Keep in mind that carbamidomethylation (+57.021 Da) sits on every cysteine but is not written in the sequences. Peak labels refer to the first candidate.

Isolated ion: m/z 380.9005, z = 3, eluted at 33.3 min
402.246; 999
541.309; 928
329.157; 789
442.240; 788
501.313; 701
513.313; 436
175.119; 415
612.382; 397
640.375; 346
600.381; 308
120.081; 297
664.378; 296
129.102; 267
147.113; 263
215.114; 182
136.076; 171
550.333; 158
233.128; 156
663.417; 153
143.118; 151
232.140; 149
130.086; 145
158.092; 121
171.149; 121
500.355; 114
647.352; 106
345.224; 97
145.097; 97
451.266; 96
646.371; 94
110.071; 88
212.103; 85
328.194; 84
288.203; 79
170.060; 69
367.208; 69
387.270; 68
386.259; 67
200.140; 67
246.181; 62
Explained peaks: 158.09 [y1-NH3], 175.12 [y1], 215.11 [y2-NH3], 232.14 [y2], 328.19 [y3-NH3], 329.16 [b3], 345.22 [y3], 402.25 [y4], 442.24 [b4], 501.31 [y5], 513.31 [a5], 541.31 [b5], 600.38 [y6], 612.38 [a6], 640.38 [b6]
Proposed sequence: RGDIVVVGIGR
Match confidence: firm
Formula: C49H89N17O14 | Calculated monoisotopic mass: 1139.6775 Da | Explained intensity: 67% | Cleavages seen: 8 of 10 | Neutral mass: 1139.680 Da | Order not shown by the fragments: R1-D3

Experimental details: The protein sample was treated with trypsin for digestion. Acquisition was done on Orbitrap Fusion Lumos.